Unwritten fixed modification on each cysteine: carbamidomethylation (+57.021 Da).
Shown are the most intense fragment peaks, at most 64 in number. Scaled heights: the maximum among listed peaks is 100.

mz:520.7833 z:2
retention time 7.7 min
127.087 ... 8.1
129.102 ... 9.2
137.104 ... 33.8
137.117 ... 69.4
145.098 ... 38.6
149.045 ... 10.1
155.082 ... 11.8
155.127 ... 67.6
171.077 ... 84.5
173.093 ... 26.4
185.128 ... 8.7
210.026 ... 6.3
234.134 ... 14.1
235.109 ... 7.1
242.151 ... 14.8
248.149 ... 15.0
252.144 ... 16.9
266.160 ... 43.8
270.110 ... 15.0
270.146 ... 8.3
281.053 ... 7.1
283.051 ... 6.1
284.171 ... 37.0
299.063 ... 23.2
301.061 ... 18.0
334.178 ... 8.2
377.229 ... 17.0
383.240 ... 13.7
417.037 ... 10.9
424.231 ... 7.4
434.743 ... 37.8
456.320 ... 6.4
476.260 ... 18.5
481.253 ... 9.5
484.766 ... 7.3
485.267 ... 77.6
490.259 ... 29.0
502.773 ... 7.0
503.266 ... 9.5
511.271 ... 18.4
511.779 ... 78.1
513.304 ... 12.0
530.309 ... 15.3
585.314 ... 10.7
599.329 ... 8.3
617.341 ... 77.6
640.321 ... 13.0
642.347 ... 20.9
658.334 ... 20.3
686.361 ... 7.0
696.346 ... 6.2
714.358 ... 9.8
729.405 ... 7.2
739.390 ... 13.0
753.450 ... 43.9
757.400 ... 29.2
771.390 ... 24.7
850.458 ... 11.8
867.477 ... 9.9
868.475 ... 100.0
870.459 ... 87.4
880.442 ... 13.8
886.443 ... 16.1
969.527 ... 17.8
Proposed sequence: ATDK[Label:13C(6)15N(2)]SFVEK[Label:13C(6)15N(2)] (almost certain, 99%)
Modified residues: a heavy SILAC label on K4 and a heavy SILAC label on K9; Chemical formula: C33[13C]12H73N7[15N]4O16; Calculated mass: 1039.5521 Da; Error: -0.0 ppm; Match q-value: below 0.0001; Order taken from the database: none
Assigned peaks: 137.117 = y1-H2O; 145.098 = a2; 155.082 = b2-H2O; 155.127 = y1; 173.093 = b2; 235.109 = SF internal; 252.144 = DK[Label:13C(6)15N(2)] internal; 266.160 = y2-H2O; 270.110 = b3-H2O; 284.171 = y2; 334.178 = SFV internal; 377.229 = y6++; 383.240 = y3; 424.231 = b4; 434.743 = y7++; 476.260 = y8-H2O++; 485.267 = y8++; 511.779 = precursor-H2O++; 530.309 = y4; 599.329 = y5-H2O; 617.341 = y5; 640.321 = b6-H2O; 658.334 = b6; 729.405 = a7; 739.390 = b7-H2O; 753.450 = y6; 757.400 = b7; 868.475 = y7; 886.443 = b8; 969.527 = y8

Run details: Taxonomy: Homo sapiens. The study asks how the stress granule nucleator G3BP1 partitions mRNAs and proteins under arsenite-induced oxidative stress in prostate cancer PC-3 cells. For proteomics, APEX proximity labelling compared heavy SILAC cells expressing APEX-G3BP1 with light SILAC cells expressing empty APEX vector, with or without arsenite. Biotinylated proteins were pulled down with streptavidin and the light and heavy samples were mixed per run. Sample details: strain: PC-3; material: cells; extract: streptavidin pull-down of APEX-biotinylated proteins; silac mix: light empty-vector APEX control and heavy APEX-G3BP1. Digest: trypsin. Fragment spectra were generated by HCD and measured on Orbitrap Fusion Lumos.